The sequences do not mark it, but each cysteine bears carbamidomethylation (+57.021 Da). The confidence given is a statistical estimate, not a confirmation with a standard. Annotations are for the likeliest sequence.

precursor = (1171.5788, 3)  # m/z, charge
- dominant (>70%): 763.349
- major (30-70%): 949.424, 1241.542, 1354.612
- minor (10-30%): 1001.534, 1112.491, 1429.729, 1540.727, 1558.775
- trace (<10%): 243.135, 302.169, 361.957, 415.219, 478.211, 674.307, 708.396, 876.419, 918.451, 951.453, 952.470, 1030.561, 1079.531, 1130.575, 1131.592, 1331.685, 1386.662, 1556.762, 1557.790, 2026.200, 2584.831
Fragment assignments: 478.211 y4; 763.349 y7; 949.424 y8; 1112.491 y9; 1241.542 y10; 1354.612 y11; 415.219 b4; 1331.685 b13; 1540.727 y27-18^2; 708.396 b7-18; 243.135 int IE
Call: SVDLPTLGGSLQYIIGEQTWIEYWPTSDESK (prob. 0.90)
Monoisotopic mass: 3511.7035 Da; Precursor mass error: +3.2 ppm; Backbone bonds with an ion: 8 of 30; Protein match: Complement C3 (c3a.2, Q3MU74); Position in protein: 1596-1626; Protein's organism: Danio rerio; Neutral mass: 3511.715 Da; Termini: one end was not made by the enzyme; Stretches of unproven order: S1-L4, P5-Y13, I14-W20, P25-S27, D28-K31

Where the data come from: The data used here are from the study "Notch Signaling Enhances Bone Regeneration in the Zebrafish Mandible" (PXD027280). Material from Danio rerio was analysed. Enzyme: trypsin. Measured on Q Exactive HF. Note that fragments of known charge are reported as if singly charged.